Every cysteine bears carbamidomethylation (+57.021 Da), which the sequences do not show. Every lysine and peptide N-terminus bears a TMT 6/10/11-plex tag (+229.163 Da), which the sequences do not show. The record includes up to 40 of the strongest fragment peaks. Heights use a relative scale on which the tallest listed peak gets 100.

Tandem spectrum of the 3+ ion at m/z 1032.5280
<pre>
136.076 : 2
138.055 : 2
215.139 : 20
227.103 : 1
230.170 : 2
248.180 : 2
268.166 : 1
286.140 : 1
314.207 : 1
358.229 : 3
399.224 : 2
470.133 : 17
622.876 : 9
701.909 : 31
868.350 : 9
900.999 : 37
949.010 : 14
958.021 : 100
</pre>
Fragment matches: 958.021 b15++, 900.999 b14++, 701.909 b10++, 215.139 y2, 470.133 PEY[Phospho] internal, 949.010 b15-H2O++, 622.876 b8++, 358.229 b2, 399.224 LGLD internal, 230.170 whole tag, 136.076 Y immonium, 286.140 PST internal, 227.103 PE internal, 314.207 y3
Candidates, best first:
  GAPPSTFKGTPTAENPEY[Phospho]LGLDVPV (90%)
Modifications: phosphorylation on Y18; Formula: C132[13C]8H218N29[15N]2O45P; Theoretical neutral mass: 3094.5670 Da; Precursor mass error: -1.6 ppm; Intensity explained: 95%; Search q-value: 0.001; Species: Homo sapiens

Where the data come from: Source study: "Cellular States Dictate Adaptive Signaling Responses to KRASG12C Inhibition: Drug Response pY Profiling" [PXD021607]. In terms of species, the sample is from Homo sapiens. The study asks how KRAS G12C mutant lung cancer cell lines adapt their signaling after short-term treatment with the covalent KRAS G12C inhibitor ARS-1620. Phosphotyrosine peptides from untreated and treated cell lines were enriched, TMT-multiplexed and profiled to compare signaling between epithelial and mesenchymal subtypes. For digestion, trypsin was used. MS instrument: Q Exactive.